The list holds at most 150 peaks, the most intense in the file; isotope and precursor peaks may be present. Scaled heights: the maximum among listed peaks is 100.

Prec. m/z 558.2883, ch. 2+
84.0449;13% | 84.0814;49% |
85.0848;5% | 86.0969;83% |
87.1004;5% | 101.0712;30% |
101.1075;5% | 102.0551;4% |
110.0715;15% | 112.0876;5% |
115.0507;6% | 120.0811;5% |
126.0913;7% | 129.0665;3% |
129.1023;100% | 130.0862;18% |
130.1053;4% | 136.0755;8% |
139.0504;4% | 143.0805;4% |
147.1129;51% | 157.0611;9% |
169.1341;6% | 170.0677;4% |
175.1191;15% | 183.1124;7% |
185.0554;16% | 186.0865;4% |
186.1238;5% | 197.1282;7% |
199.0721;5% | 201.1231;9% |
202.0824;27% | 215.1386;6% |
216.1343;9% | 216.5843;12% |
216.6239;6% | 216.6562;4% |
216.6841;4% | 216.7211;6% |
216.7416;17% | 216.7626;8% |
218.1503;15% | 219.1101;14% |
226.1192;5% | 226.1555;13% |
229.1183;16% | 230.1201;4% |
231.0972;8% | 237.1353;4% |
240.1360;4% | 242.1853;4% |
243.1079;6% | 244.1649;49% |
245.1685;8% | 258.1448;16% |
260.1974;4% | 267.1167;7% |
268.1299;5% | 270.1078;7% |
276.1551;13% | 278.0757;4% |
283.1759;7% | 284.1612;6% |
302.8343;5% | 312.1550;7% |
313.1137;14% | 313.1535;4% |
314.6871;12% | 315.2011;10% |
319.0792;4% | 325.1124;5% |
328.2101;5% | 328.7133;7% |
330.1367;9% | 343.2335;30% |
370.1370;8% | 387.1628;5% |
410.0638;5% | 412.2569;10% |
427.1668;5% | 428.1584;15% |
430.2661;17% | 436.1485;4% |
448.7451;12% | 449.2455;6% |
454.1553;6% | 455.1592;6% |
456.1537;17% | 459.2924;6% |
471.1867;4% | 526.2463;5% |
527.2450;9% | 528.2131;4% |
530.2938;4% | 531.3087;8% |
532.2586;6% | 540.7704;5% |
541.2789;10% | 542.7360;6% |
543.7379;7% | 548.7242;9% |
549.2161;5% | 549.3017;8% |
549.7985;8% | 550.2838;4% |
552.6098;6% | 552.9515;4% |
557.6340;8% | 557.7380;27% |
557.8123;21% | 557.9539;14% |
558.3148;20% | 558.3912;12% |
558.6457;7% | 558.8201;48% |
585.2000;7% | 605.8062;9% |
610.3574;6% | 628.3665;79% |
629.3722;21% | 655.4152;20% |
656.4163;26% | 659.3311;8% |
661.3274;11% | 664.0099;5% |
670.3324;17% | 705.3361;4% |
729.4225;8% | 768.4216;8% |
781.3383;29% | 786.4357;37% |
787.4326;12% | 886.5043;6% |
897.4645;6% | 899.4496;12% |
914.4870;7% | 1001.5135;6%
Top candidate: SNQGTPTSPVK
ID confidence: confident, 98%
Calculated monoisotopic mass: 1114.5619 Da; Precursor mass error: +0.2 ppm; Intensity explained: 37%; Backbone bonds with an ion: 8 of 10; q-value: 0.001; From protein: Protein phosphatase 1 regulatory subunit 12A (Ppp1r12a, Q9DBR7); Species: Mus musculus; Neutral mass: 1114.562 Da; Order taken from the database: S1-N2, P9-V10
Assignments: 84.0449 (immonium Q-NH3), 84.0814 (immonium K-NH3), 85.0848 (immonium K-NH3 13C), 101.0712 (immonium Q), 101.1075 (immonium K), 129.1023 (y1-H2O+), 130.0862 (y1-NH3+), 130.1053 (y1-H2O+ 13C), 147.1129 (y1+), 185.0554 (b2-NH3+), 202.0824 (b2+), 284.1612 (internal SPV), 313.1137 (b3-NH3+), 314.6871 (y6++), 343.2335 (y3+), 370.1370 (b4-NH3+), 387.1628 (b4+), 412.2569 (y4-H2O+), 430.2661 (y4+), 448.7451 (y9-H2O++), 449.2455 (y9-H2O++ 13C), 471.1867 (b5-NH3+), 531.3087 (y5+), 610.3574 (y6-H2O+), 628.3665 (y6+), 629.3722 (y6+ 13C), 768.4216 (y8-H2O+), 786.4357 (y8+), 787.4326 (y8+ 13C), 897.4645 (y9-NH3+), 914.4870 (y9+)

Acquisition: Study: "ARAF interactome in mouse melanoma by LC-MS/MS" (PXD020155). The sample material stems from Mus musculus. Sample details: strain: NRAS-mutated mouse melanoma cells; material: cultured melanoma cells; medium: HAM F-12 with 10% fetal bovine serum; extract: anti-ARAF immunoprecipitation, on-bead tryptic digest. Digestion was done with trypsin. Acquisition: HCD on Q Exactive HF-X.